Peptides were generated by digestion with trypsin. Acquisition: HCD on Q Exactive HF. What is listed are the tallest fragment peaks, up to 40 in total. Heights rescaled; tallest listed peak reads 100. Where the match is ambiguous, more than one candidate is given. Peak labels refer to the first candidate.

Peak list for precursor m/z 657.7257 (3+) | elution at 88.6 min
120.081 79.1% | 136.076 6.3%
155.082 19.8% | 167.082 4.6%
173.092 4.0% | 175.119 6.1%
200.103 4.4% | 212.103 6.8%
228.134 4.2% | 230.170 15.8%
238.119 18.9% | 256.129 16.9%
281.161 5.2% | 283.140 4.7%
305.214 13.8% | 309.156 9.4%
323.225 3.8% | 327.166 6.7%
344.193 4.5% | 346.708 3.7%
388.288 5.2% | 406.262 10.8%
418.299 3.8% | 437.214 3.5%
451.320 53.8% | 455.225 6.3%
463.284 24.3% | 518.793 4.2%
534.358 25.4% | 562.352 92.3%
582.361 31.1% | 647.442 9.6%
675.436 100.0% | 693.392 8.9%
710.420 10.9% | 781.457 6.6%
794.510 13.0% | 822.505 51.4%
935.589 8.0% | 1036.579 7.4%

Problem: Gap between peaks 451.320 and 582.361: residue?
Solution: Here the gap is 131.041, a match for methionine (M) with its residue mass of 131.040.

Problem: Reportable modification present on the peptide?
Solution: Affirmative: a TMTpro tag on the N-terminus and a TMTpro tag on K13.

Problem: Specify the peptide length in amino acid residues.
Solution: 13 residues.

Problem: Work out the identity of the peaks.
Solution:
imm F: 120.081
internal-PG: 155.082
internal-TA: 173.092
internal-AQ: 200.103
internal-PGT-H2O: 238.119
internal-PGT: 256.129
whole tag: 305.214
internal-PGTA: 327.166
b1: 406.262
y1: 451.320
internal-PGTAQ: 455.225
b2: 463.284
y7(2+): 518.793
a3: 534.358
b3: 562.352
y2: 582.361
a4: 647.442
b4: 675.436
y3-NH3: 693.392
y3: 710.420
y4: 781.457
a5: 794.510
b5: 822.505
b6: 935.589
y7: 1036.579

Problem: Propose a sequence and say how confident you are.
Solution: [TMTpro]-TGVIFIPGTAQMK[TMTpro] [99%]

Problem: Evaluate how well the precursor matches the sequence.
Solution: Calc. m/z 657.7246, error +1.7 ppm.